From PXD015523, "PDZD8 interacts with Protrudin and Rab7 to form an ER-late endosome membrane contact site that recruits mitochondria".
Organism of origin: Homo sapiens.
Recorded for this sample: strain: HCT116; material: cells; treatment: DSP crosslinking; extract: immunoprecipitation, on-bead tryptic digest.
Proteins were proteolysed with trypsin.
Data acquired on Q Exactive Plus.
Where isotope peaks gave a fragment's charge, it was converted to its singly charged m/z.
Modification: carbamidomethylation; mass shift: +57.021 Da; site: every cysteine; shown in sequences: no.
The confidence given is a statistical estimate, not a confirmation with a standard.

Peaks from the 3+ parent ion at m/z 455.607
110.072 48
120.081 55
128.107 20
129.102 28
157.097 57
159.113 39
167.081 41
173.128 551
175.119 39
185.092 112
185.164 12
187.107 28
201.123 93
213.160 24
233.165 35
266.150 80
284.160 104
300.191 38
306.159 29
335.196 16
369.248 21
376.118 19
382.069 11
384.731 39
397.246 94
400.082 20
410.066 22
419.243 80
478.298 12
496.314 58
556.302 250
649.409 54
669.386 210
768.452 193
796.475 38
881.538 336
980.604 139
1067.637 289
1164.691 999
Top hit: SLPSVLVIHLMR [0.99]
Formula: C62H109N17O15S | Calculated mass: 1363.8010 Da | Share of listed intensity explained: 92% | Protein match: Ubiquitin carboxyl-terminal hydrolase 24 (USP24, Q9UPU5) | Organism: Homo sapiens | Observed mass: 1363.799 Da | Residues whose order the peaks leave open: S1-L2
Fragment ions:
110.072 48 imm H
120.081 55 ?
128.107 20 ?
129.102 28 ?
157.097 57 PS-28 internal
159.113 39 SV-28 internal
167.081 41 PS-18 internal
173.128 551 a2
175.119 39 y1
185.092 112 PS internal
185.164 12 VL-28 internal
187.107 28 SV internal
201.123 93 b2
213.160 24 VL internal
233.165 35 ?
266.150 80 PSV-18 internal
284.160 104 PSV internal
300.191 38 SVL internal
306.159 29 y2
335.196 16 y5^2
369.248 21 ?
376.118 19 ?
382.069 11 ?
384.731 39 y6^2
397.246 94 LPSV internal
400.082 20 ?
410.066 22 ?
419.243 80 y3
478.298 12 ?
496.314 58 PSVLV internal
556.302 250 y4
649.409 54 ?
669.386 210 y5
768.452 193 y6
796.475 38 ?
881.538 336 y7
980.604 139 y8
1067.637 289 y9
1164.691 999 y10